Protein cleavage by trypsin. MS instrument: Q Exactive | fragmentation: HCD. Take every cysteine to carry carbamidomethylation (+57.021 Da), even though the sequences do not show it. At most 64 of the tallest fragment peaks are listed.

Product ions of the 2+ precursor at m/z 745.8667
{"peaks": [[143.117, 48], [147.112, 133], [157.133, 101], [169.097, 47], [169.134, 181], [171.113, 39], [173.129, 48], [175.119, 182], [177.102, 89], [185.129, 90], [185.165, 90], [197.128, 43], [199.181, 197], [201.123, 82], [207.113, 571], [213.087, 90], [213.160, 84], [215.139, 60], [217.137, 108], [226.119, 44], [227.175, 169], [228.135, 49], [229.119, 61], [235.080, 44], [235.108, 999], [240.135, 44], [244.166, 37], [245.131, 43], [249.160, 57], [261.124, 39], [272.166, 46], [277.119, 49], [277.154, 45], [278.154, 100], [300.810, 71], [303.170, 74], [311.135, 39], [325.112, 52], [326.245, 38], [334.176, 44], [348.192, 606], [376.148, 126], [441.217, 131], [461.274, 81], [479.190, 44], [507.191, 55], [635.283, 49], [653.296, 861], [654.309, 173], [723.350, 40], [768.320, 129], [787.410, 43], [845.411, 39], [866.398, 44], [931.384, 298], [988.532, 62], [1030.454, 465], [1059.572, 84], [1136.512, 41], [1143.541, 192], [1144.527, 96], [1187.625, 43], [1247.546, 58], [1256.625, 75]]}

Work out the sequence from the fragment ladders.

Precursor m/z 745.8667, charge 2+, neutral mass 1489.719 Da.

The y-ion series, read from the C-terminus, with a start of 19.018 (water plus a proton):
y1 147.112: +128.094 = K
y2 278.154: +131.042 = M
y3 441.217: +163.063 = Y
y5 653.296: +212.079 = a gap, perhaps D + P
y6 768.320: +115.024 = D
y7 931.384: +163.064 = Y
y8 1030.454: +99.070 = V
y9 1143.541: +113.087 = L/I
y10 1256.625: +113.084 = L/I
Taking the last y ion from MH+ leaves 234.10 = a gap, perhaps A + Y, or F + S, or H + P

b series, reading in from the N-terminus, initial value a proton (1.007):
b2 235.108: +234.101 = a gap, perhaps A + Y, or F + S, or H + P
b3 348.192: +113.084 = L/I
b4 461.274: +113.082 = L/I

So far the sequence reads <gap 234.101>LLVYD<gap 212.079>YMK, with masses in place of the unread parts. L stands for leucine or isoleucine, which have the same mass.

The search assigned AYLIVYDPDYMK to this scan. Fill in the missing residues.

AY weighs 234.100, for the gap of 234.101.
PD weighs 212.080, for the gap of 212.079.
Calculated mass 1489.716 Da; observed 1489.719 Da.

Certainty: confident, 99%
Annotated peaks: y1+ (147.112) | y2+ (278.154) | y3+ (441.217) | y5+ (653.296) | y6+ (768.320) | y7+ (931.384) | y8+ (1030.454) | y9+ (1143.541) | y10+ (1256.625) | b2+ (235.108) | b3+ (348.192) | b4+ (461.274) | y2-NH3+ (261.124) | y5-H2O+ (635.283) | y6-NH3++ (376.148) | a2+ (207.113) | internal-IV-CO (185.165) | internal-LI-CO (199.181) | internal-DP (213.087) | internal-IV (213.160) | internal-LI (227.175) | internal-YL-CO (249.160) | internal-YL (277.154) | internal-LIV (326.245) | internal-PDYM (507.191)